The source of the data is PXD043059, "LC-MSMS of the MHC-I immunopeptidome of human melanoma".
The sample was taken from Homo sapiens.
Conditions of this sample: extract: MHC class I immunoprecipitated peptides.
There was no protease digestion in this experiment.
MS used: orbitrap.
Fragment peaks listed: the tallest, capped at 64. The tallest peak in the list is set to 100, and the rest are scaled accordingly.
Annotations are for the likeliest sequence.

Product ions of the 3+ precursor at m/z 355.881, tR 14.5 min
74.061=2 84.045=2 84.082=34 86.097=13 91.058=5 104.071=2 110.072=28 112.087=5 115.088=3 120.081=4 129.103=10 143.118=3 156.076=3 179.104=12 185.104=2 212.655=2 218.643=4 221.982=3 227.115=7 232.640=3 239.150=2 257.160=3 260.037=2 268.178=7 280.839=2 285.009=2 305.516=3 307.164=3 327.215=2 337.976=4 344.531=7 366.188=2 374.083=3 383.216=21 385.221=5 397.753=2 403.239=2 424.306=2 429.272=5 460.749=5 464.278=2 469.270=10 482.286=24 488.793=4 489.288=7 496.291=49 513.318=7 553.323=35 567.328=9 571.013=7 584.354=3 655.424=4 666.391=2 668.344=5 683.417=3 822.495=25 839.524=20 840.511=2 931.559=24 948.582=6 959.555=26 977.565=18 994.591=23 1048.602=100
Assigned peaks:
- y2 +HA, 227.115
- y3 +R, 383.216
- y4 +V, 482.286
- y5 +A, 553.323
- y6 +D, 668.344
- y8^2+ +RL, 469.270
- b4, 513.318
- b4^2+, 257.160
- b5 +A, 584.354
- b6 +V, 683.417
- b7 +R, 839.524
- b8^2+ +H, 488.793
- y3-NH3, 366.188
- y4-H2O, 464.278
- y8-NH3^2+, 460.749
- b2-NH3, 268.178
- b4-NH3, 496.291
- b5-NH3, 567.328
- b6-NH3, 666.391
- b7-NH3, 822.495
- b8-NH3, 959.555
- a6, 655.424
- internal AVR, 327.215
- internal RLD, 385.221
- imm(K-NH3), 84.082
- imm(L/I), 86.097
- imm(H), 110.072
- imm(R-NH3), 112.087
Potential peptides:
  KRLDAVRHA (0.99)
Elemental formula: C45H80N18O12
Share of listed intensity explained: 55%
Cleavages seen: 7 of 8
Protein: E3 ubiquitin-protein transferase MAEA (MAEA, Q7L5Y9)
Residues: 213-221